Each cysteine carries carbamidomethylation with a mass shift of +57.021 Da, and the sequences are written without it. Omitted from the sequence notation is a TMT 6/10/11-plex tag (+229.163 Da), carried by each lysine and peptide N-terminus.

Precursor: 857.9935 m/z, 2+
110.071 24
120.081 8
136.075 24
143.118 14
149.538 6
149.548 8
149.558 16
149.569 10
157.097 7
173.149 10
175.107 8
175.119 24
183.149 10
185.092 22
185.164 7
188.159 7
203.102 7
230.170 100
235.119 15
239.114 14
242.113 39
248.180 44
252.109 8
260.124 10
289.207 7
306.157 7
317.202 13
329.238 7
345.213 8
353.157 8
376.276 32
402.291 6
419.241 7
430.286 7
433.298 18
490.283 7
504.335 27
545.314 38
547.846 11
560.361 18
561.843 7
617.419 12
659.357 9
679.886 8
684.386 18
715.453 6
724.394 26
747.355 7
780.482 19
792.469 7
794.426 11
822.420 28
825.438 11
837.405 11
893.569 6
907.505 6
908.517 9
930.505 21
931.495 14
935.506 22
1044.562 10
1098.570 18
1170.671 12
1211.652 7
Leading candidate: SLDGGYIYIAGK
How sure: 0.75
Other possibilities: SLDGGYLYIAGK (0.20)
What each peak is, taking the likeliest candidate: y1 (376.28), y2 (433.30), y3 (504.34), y4 (617.42), y5 (780.48), y6 (893.57), y9 (1170.67), b1 (317.20), b2 (430.29), b3 (545.31), b5 (659.36), b6 (822.42), b7 (935.51), b8 (1098.57), b9 (1211.65), a1 (289.21), a2 (402.29), a6 (794.43), a7 (907.51), Imm-Y (136.08), tag ion (230.17)

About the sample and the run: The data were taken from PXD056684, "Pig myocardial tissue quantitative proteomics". Sample species: Sus scrofa domesticus. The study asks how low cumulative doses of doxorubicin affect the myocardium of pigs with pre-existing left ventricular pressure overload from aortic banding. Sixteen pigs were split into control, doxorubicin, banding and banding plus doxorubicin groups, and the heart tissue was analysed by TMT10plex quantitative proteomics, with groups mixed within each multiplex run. Sample conditions: strain: Large White; material: myocardial tissue. The digest was prepared with trypsin. MS/MS on Orbitrap Fusion, fragmentation by HCD.